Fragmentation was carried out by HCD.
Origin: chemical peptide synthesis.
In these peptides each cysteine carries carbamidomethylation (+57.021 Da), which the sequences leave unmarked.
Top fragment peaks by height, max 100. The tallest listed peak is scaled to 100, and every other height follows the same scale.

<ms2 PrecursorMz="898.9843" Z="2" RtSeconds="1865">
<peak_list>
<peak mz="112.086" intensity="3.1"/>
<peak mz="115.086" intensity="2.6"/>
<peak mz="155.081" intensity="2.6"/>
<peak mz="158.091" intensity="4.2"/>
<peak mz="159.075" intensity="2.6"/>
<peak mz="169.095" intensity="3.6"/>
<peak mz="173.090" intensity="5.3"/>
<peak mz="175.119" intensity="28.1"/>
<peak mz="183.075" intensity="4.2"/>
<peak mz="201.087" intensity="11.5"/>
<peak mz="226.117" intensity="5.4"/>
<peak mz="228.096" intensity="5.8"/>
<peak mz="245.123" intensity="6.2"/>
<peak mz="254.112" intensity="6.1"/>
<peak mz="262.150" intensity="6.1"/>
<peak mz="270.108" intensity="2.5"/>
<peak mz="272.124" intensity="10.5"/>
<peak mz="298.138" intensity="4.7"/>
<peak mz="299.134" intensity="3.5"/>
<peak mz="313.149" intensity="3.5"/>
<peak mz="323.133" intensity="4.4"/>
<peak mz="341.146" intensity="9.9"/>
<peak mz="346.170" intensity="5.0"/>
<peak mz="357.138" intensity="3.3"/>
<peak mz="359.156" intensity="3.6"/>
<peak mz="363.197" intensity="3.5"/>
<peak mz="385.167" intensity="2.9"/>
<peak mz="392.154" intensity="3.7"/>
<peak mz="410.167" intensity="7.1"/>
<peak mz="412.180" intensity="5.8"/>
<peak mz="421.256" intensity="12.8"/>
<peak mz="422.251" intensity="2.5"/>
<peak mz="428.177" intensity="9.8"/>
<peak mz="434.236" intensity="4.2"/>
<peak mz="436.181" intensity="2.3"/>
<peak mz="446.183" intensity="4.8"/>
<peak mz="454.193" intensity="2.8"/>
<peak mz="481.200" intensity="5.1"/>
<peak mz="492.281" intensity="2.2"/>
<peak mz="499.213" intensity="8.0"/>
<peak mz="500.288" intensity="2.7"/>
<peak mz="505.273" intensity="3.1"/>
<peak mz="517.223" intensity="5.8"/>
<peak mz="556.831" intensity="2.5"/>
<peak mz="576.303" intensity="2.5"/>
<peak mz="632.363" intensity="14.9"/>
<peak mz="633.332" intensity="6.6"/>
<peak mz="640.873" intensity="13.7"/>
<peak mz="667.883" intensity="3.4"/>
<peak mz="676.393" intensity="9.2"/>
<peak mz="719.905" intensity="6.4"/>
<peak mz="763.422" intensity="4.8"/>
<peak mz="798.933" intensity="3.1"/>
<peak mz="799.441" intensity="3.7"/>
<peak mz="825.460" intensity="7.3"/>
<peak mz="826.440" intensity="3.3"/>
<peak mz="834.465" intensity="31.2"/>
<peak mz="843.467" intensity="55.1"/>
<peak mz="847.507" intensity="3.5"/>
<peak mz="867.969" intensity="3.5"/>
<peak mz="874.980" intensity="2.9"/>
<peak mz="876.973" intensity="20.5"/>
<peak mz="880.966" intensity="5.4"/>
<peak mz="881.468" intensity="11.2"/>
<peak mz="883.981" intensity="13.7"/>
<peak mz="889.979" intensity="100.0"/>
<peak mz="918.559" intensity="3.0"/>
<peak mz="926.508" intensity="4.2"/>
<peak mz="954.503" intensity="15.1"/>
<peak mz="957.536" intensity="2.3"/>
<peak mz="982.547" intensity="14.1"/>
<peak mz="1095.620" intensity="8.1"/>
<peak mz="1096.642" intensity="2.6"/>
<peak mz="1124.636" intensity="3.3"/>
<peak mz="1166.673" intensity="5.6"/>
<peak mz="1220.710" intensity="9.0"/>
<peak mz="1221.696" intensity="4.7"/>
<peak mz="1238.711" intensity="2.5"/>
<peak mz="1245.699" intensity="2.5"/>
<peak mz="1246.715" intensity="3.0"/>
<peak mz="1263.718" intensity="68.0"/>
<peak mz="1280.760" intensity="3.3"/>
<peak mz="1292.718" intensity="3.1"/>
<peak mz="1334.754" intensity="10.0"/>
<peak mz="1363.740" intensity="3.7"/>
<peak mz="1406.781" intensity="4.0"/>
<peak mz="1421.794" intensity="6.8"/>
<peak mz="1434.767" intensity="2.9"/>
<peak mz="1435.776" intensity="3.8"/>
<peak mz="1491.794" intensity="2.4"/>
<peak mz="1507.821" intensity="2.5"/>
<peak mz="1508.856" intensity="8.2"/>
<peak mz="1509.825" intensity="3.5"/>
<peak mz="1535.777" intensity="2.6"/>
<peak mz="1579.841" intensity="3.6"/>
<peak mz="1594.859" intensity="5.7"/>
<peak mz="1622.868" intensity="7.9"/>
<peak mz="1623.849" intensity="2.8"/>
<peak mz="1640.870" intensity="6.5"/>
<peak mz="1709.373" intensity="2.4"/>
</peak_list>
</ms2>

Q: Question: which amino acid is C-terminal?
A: Arginine (R).

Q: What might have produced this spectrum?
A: {"EAASSAPALRPLGAAATSR": "secure"}

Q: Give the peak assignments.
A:
112.086,imm R-NH3
158.091,y1-NH3
159.075,internal-AS
169.095,internal-AP
173.090,a2
175.119,y1
183.075,b2-H2O
201.087,b2
245.123,y2-NH3
254.112,b3-H2O
262.150,y2
272.124,b3
341.146,b4-H2O
346.170,y3-NH3
359.156,b4
363.197,y3
428.177,b5-H2O
434.236,y4
446.183,b5
499.213,b6-H2O
500.288,y10(2+)
505.273,y5
517.223,b6
556.831,y11(2+)
576.303,y6
632.363,y13-NH3(2+)
633.332,y7
640.873,y13(2+)
667.883,y14-NH3(2+)
676.393,y14(2+)
719.905,y15(2+)
763.422,y16(2+)
798.933,y17(2+)
799.441,y17(2+)+i
825.460,y9-H2O
826.440,y9-NH3
834.465,y18(2+)
843.467,y9
889.979,precursor-H2O(2+)
926.508,a10
954.503,b10
982.547,y10-NH3
1095.620,y11-NH3
1166.673,y12-NH3
1263.718,y13-NH3
1280.760,y13
1292.718,b14
1334.754,y14-NH3
1363.740,b15
1406.781,a16
1421.794,y15-NH3
1434.767,b16
1435.776,b16+i
1507.821,y16-H2O
1579.841,y17-NH3
1594.859,a18
1622.868,b18

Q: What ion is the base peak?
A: The m/z 889.979 peak is precursor-H2O(2+), meaning the whole peptide after loss of water.

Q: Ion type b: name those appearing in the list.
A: b2, b3, b4, b5, b6, b10, b14, b15, b16 and b18.

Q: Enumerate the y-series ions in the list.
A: y1, y2, y3, y4, y5, y6, y7, y9, y10, y11, y13, y14, y15, y16, y17 and y18.